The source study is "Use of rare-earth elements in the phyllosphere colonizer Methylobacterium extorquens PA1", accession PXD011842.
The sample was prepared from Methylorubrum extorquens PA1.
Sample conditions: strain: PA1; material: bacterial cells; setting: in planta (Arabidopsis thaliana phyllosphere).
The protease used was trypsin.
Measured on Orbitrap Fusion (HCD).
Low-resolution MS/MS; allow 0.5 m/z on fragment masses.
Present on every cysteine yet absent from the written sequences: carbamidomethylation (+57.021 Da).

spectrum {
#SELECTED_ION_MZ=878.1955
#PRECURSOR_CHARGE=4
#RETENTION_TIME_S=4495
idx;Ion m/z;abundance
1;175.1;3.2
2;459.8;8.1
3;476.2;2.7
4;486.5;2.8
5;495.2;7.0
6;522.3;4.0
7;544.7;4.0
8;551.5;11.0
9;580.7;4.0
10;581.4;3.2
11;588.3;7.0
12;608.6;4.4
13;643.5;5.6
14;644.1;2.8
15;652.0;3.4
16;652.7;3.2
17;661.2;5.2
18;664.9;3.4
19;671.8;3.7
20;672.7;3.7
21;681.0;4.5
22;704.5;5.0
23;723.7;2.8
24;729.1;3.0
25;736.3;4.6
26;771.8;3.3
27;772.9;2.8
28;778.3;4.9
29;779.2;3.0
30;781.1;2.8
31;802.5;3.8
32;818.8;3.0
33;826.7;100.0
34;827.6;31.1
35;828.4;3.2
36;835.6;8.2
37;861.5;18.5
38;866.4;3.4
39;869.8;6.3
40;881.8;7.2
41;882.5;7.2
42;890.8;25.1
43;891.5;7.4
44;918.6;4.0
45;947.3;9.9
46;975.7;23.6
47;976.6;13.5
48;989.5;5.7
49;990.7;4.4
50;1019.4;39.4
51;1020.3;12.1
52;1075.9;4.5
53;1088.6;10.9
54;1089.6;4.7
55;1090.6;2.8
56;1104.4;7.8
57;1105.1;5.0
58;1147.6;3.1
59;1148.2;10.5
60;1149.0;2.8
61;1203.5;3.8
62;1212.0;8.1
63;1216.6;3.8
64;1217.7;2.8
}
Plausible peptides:
1. RAMGLNCDAVQSGISGLQPFSCPLPSPRPLGAR - very high, 99%
Monoisotopic mass: 3508.7490 Da
Share of listed intensity explained: 51%
Taxon: Methylorubrum extorquens
Neutral mass: 3508.753 Da
Order taken from the database: R1-N6, C7-D8, P19-A32
Ions assigned: y1 at 175.1; b8++ at 459.8; b6 at 643.5; y15++ at 826.7; y16++ at 890.8; b8 at 918.6; y17++ at 947.3; y18++ at 975.7; b9 at 989.5; b9 isotope at 990.7; y19++ at 1019.4; y20++ at 1075.9; b10 at 1088.6; b10 isotope at 1089.6; y21++ at 1104.4; y23++ at 1212.0; b11 at 1216.6; b11 isotope at 1217.7